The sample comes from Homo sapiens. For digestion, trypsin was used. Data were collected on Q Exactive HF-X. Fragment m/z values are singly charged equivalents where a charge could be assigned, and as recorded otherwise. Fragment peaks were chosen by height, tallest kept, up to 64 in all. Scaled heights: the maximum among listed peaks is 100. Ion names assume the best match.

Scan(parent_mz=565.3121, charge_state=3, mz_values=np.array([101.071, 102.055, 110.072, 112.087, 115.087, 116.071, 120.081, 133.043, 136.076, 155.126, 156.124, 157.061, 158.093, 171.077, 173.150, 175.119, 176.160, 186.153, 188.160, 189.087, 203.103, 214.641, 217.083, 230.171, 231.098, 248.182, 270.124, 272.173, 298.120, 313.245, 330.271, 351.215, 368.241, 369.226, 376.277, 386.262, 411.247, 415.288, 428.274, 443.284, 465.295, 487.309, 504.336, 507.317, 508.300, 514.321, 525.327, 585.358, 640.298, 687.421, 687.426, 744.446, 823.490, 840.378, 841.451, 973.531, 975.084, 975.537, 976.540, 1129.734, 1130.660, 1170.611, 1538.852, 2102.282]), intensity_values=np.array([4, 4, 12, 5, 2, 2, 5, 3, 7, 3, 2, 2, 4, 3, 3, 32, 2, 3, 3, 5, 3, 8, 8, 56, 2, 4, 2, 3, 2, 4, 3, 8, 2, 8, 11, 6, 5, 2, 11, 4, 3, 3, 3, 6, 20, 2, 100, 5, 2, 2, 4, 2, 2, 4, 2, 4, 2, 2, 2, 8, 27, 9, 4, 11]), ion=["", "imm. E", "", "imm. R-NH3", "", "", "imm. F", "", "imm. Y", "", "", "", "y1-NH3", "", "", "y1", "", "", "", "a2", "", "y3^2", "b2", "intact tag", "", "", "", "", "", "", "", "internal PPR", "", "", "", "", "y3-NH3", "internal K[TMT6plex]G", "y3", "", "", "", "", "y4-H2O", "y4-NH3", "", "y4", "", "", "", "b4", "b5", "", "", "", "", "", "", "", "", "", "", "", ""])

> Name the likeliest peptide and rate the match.
1) SEIK[TMT6plex]GFYDPPRR, 0.99

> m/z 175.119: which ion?
The signal at m/z 175.119 corresponds to y1, namely the last residue (R), charge 1+.

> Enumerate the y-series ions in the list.
y1, y3 and y4.

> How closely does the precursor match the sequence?
From the calculated m/z, 565.3123, an error of -0.3 ppm follows.